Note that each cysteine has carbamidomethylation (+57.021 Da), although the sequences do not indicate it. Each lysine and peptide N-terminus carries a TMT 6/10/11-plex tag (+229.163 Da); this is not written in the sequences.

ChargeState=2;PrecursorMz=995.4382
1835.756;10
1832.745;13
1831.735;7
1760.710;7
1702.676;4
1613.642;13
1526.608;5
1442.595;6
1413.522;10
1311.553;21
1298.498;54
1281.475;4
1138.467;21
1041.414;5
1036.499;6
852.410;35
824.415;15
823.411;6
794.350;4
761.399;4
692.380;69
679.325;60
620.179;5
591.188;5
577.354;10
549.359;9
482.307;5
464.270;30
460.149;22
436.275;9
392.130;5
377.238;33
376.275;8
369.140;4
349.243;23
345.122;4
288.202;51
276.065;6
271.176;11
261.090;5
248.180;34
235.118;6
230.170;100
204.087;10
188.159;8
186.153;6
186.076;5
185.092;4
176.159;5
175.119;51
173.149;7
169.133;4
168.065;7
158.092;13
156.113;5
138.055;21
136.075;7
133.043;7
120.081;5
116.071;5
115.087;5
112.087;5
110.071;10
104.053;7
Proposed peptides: {"FSLDCPSCDMMELR": "99%"}
PTMs: only the fixed ones | Precursor mass error: -2.4 ppm | Protein: Cell division cycle and apoptosis regulator protein 1 (Ccar1, Q8CH18) | Location: 366-379 | Species: Mus musculus | Order taken from the database: M11-E12
Annotation:
175.119 y1 +R
288.202 y2 +L
679.325 y5 +MME
794.350 y6 +D
1041.414 y8 +SC
1138.467 y9 +P
1298.498 y10 +C
1413.522 y11 +D
1526.608 y12 +L
1613.642 y13 +S
377.238 b1 +F
464.270 b2 +S
577.354 b3 +L
692.380 b4 +D
852.410 b5 +C
1036.499 b7 +PS
1311.553 b9 +CD
1442.595 b10 +M
1702.676 b12 +ME
158.092 y1-NH3
271.176 y2-NH3
1281.475 y10-NH3
349.243 a1
436.275 a2
549.359 a3
824.415 a5
185.092 internal-PS
261.090 internal-ME
276.065 internal-DC
345.122 internal-CPS
392.130 internal-MME
460.149 internal-DCPS
591.188 internal-PSCDM
104.053 immonium M
112.087 immonium R-NH3
120.081 immonium F
133.043 immonium C(cam)
230.170 whole tag

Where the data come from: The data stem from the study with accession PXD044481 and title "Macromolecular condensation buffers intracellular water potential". The biological source of the sample is Mus musculus. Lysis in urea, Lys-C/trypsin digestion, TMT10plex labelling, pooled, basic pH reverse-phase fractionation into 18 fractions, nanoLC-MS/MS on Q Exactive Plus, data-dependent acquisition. Digested with trypsin. Fragmentation technique: HCD.